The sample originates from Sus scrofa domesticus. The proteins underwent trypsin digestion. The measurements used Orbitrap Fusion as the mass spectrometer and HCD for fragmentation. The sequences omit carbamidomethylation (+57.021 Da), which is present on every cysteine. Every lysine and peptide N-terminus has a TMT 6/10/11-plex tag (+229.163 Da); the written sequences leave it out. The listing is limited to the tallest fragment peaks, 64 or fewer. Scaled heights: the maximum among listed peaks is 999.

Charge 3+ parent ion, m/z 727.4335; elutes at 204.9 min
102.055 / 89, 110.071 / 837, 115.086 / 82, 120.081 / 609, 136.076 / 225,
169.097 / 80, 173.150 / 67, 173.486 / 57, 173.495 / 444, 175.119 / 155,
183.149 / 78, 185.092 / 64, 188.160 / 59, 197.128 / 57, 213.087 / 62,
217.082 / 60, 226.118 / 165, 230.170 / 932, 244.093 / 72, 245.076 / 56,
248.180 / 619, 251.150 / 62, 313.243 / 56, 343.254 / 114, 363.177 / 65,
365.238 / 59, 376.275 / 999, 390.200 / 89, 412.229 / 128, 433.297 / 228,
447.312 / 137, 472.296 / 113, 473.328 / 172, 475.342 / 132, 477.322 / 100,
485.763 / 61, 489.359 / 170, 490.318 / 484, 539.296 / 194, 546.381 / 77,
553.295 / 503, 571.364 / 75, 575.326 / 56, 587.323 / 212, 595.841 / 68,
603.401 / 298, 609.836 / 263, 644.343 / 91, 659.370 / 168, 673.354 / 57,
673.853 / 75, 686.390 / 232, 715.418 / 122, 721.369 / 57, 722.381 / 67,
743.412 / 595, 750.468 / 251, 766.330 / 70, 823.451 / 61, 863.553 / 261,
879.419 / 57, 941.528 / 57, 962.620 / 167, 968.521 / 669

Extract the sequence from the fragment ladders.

The neutral mass of the precursor (m/z 727.4335, 3+) is 2179.279 Da.

y fragments, read from the C-terminus, starting with one water and one proton (19.018):
y1 376.275: +357.257 = K(+229.16)
y2 433.297: +57.022 = G
y3 490.318: +57.021 = G
y4 603.401: +113.083 = L/I
y5 750.468: +147.067 = F
y6 863.553: +113.085 = L/I
y7 962.620: +99.067 = V
From the end of the y ladder to the whole peptide (MH+): 1217.67 = a gap, left open

b series | from N-terminus | start H+ (1.007):
b1 343.254: +342.247 = L/I with the terminal +229.16
b2 472.296: +129.042 = E
b3 587.323: +115.027 = D
b4 644.343: +57.020 = G
b5 743.412: +99.069 = V
b7 968.521: +225.109 = possibly P + Q (order not shown)

Between the cleavages of b 968.521 and y 962.620, by the precursor mass: 250.15 = possibly H + L/I (order not shown)

The steps fix LEDGV<225.109><250.15>VLFLGGK, where a mass stands for residues that they leave open. L stands for leucine or isoleucine, which have the same mass.

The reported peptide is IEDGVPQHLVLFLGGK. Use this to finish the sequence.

- PQ: calculated 225.111, observed 225.109
- HL: calculated 250.143, observed 250.15
Its calculated mass is 2179.277 Da, and the precursor gives 2179.279.

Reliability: 0.99
What each peak is: 376.28 [y(1)], 433.30 [y(2)], 490.32 [y(3)], 603.40 [y(4)], 750.47 [y(5)], 863.55 [y(6)], 962.62 [y(7)], 343.25 [b(1)], 472.30 [b(2)], 587.32 [b(3)], 644.34 [b(4)], 743.41 [b(5)], 968.52 [b(7)], 553.30 [b(8)^2], 609.84 [b(9)^2], 659.37 [b(10)^2], 715.42 [a(5)], 197.13 [int. VP], 217.08 [int. ED-CO], 226.12 [int. PQ], 245.08 [int. ED], 251.15 [int. HL], 363.18 [int. PQH], 575.33 [int. PQHLV], 102.06 [immonium E], 110.07 [immonium H], 120.08 [immonium F], 230.17 [whole tag]